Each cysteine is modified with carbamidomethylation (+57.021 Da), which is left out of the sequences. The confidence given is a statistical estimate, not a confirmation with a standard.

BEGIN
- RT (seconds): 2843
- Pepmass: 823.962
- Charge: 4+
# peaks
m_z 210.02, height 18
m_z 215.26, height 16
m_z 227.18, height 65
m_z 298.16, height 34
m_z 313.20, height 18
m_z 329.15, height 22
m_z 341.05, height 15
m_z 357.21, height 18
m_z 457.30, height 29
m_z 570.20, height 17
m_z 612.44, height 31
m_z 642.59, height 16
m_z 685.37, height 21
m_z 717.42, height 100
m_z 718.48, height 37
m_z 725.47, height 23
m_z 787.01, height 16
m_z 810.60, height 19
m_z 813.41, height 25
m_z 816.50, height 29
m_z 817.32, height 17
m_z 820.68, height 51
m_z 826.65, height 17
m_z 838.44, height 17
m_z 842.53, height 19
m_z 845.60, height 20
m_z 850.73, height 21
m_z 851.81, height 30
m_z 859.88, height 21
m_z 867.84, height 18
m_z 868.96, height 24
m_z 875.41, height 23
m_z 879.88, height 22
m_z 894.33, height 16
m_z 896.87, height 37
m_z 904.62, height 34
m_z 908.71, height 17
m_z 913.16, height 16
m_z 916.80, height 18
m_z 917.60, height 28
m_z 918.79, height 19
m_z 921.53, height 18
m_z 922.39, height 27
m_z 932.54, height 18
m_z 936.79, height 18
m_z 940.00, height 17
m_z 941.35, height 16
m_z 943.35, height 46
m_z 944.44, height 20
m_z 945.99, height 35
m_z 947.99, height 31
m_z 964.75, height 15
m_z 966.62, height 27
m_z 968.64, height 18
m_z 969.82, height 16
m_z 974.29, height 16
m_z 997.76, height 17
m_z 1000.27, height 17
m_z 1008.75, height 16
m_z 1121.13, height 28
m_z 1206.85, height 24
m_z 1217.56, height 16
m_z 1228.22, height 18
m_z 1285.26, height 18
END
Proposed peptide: ILAAGGEIITLDQLALKSPK[Carbamyl]GENTVFLQGPR (75%) / ILAAGGEIITLDQLALK[Carbamyl]SPKGENTVFLQGPR (10%)
Protein match: Large ribosomal subunit protein eL18 (rpl-18, O45946); Residues: 113-143; Protein's organism: Caenorhabditis elegans; Measured neutral mass: 3291.819 Da
Annotation for the first candidate:
| m/z | ion |
|---|---|
| 329.15 | y3 |
| 457.30 | y4 |
| 717.42 | y6 |
| 816.50 | y7 |
| 917.60 | y8 |
| 1217.56 | y11 |
| 943.35 | y17²⁺ |
| 1121.13 | y20²⁺ |
| 1228.22 | y22²⁺ |
| 227.18 | b2 |
| 298.16 | b3 |
| 612.44 | b7 |
| 725.47 | b8 |
| 838.44 | b9 |
| 904.62 | b18²⁺ |
| 921.53 | b10-H2O |
| 787.01 | y14²⁺ or b23-H2O³⁺ |
| 718.48 | y6 iso1 |
| 817.32 | y7 iso1 |
| 918.79 | y8 iso1 |

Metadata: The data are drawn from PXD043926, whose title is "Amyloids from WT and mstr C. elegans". The sample comes from Caenorhabditis elegans. The study profiles the amyloid proteome of Caenorhabditis elegans, comparing wild-type (N2) worms with an mstr strain. Amyloids were enriched from young adult worms and analysed by bottom-up proteomics. Young adult worms homogenized in NP-40 lysis buffer, Benzonase-treated; insoluble pellet washed, amyloids recovered in water washes and salted out with 200 mM NaCl; trypsin and chymotrypsin digestion; Orbitrap Fusion Lumos LC-MS/MS. Sample details: strain: N2; genotype: wild type; material: whole worms; time: young adult; extract: amyloid enrichment (water-recovered, NaCl-precipitated insoluble fraction). Peptides were produced with trypsin as the protease. Data were collected with HCD fragmentation on Orbitrap Fusion Lumos. Fragment tolerance: 0.5 m/z.